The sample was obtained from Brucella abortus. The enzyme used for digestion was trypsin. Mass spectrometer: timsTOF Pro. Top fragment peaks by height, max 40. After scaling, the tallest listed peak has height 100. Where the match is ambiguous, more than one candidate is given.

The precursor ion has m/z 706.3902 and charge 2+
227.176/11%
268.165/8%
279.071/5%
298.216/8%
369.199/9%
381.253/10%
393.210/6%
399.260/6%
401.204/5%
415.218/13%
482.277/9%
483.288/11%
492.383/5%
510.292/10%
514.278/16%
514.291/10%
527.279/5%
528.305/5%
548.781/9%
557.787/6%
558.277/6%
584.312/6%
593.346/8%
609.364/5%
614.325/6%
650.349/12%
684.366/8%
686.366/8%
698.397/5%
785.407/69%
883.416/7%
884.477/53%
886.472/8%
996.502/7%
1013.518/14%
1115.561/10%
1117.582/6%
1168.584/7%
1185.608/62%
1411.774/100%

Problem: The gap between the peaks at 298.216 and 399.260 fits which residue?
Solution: The spacing comes out at 101.044. That corresponds to threonine (T), residue mass 101.048.

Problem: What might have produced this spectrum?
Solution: ILATEVTAMLHGR
Conf.: near certain
Other contenders: none found

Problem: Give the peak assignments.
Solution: prec at 1411.774; y7 at 785.407; y11 at 1185.608; y8 at 884.477; y9 at 1013.518; internal LATE at 415.218; b2 at 227.176; b4-H2O at 381.253; b5-H2O at 510.292; y3 at 369.199; y10-H2O^2 at 548.781; b3 at 298.216; y6 at 684.366; y9-NH3 at 996.502; y11-NH3 at 1168.584; b4 at 399.260; y7^2 at 393.210; y10^2 at 557.787; internal ATEV at 401.204; b5 at 528.305; b6-H2O at 609.364

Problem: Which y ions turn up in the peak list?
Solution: y3, y6, y7, y8, y9, y10 and y11.